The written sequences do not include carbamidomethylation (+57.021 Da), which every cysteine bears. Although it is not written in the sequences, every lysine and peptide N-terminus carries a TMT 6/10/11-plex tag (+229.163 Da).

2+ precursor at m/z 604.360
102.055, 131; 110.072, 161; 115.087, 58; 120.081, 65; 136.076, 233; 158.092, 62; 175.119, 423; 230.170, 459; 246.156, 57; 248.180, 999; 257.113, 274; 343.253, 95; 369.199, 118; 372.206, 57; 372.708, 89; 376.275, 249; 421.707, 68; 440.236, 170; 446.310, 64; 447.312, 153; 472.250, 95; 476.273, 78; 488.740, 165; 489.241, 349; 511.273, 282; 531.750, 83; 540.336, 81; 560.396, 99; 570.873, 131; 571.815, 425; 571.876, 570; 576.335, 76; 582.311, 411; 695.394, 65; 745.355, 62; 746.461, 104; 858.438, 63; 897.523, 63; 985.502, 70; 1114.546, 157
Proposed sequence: LASAMEK
Assignment confidence: weak, 50%
Also possible: ILAHSNPAR - very weak, 5%
Observed mass: 1206.705 Da
Assignments (first sequence): 102.06 Imm-E, 230.17 tag ion, 343.25 b(1), 376.28 y(1)

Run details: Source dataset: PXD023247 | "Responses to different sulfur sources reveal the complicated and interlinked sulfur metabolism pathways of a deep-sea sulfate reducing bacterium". Sample: Oceanidesulfovibrio marinus. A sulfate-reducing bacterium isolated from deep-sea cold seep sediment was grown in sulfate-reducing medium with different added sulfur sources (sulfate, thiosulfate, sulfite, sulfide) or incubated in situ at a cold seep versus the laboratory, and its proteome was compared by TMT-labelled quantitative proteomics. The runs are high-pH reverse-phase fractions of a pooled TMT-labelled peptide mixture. Conditions of this sample: run type: fraction series; strain: CS1; material: cells. Enzyme used for proteolysis: trypsin. Instrument used: Q Exactive Plus. Fragmentation used: HCD.